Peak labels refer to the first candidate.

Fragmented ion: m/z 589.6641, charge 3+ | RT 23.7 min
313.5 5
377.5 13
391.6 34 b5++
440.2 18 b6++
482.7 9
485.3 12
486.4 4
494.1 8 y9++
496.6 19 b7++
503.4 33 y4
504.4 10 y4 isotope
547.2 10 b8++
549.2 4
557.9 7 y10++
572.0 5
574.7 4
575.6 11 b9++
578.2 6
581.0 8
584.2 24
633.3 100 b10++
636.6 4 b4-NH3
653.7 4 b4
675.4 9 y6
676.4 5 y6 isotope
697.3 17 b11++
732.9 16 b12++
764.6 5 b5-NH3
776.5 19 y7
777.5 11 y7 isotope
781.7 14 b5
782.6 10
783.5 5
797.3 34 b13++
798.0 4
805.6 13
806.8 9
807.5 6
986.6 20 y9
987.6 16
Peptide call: (+229.16)-RAPVQPLTGDQAER
Match confidence: 99%
Other candidates: -
Mods: a TMT 6/10/11-plex tag on the N-terminus
Calculated monoisotopic mass: 1765.9638 Da
Mass error: +3.8 ppm
Matched intensity: 72%
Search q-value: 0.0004
Protein: Palladin (Palld, Q9ET54)
Protein positions: 100-113
Order taken from the database: R1-V4

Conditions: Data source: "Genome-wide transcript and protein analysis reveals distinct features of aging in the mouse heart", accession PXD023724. Sample organism: Mus musculus. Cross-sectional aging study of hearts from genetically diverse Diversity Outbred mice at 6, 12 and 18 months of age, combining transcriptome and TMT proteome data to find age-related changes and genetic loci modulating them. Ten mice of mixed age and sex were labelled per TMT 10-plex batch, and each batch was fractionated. Conditions of this sample: strain: Diversity Outbred; material: heart; mixed in run: 10 mice of ages 6, 12 and 18 months, both sexes. Enzyme: trypsin. Run on Orbitrap Fusion, fragmented with CID. Low-resolution MS/MS; allow 0.5 m/z on fragment masses.